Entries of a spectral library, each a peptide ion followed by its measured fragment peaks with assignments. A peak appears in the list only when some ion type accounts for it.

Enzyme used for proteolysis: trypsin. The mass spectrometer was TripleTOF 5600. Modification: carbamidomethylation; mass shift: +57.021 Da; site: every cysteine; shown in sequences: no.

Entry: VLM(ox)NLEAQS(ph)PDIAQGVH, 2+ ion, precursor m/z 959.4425
156.075: 3 (y1)
312.162: 4 (y3)
375.171: 4 (internal LM(ox)N)
474.240: 5 (b4)
511.263: 10 (y5)
716.361: 6 (b6)
787.407: 3 (b7)
836.429: 12 (y8)
950.451: 4 (parent-H2O^2+)
984.479: 4 (b9-H3PO4)
1003.421: 8 (y9)
1104.541: 5 (y11-H3PO4)
1202.512: 8 (y11)
1233.609: 3 (y12-H3PO4)
1313.528: 3 (y12-H2O)
1314.555: 3 (y12-NH3)
1346.667: 3 (y13-H3PO4)
1478.671: 3 (b13)
1558.684: 5 (y14)
1917.879: 100 (parent)
Match confidence: 0.99